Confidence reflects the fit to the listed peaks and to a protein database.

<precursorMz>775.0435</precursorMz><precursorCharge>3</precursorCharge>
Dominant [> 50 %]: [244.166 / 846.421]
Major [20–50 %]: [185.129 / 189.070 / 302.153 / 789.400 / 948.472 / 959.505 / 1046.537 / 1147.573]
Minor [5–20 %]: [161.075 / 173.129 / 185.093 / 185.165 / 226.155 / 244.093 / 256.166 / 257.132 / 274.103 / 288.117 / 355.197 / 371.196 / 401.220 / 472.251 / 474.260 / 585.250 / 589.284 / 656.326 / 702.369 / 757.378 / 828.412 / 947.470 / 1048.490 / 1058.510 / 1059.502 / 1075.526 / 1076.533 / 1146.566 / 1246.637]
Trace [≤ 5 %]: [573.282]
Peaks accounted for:
ion	m/z
y2	244.166
y4	474.260
y5	589.284
y6	702.369
y7	789.400
y8	846.421
y9	959.505
y10	1046.537
b2	185.129
b3	256.166
b4	371.196
b11	1048.490
y2-18	226.155
y3-18	355.197
y8-18	828.412
b7-18	656.326
b8-18	757.378
int DQ	244.093
int SAD	274.103
int ADT	288.117
Proposed peptide: AIADTTTTSADQTSLGSLDTEPK
P(correct): 99%
PTMs: none
Calculated mass: 2322.1074 Da
Bonds covered: 12 of 22
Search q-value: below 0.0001
Observed mass: 2322.109 Da
Stretches of unproven order: A1-I2, T5-D11, Q12-T13, T20-E21, P22-K23

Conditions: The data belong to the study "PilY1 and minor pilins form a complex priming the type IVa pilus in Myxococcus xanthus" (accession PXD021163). Sample species: Myxococcus xanthus DK 1622. enzyme=trypsin. The instrument in this experiment was Q Exactive.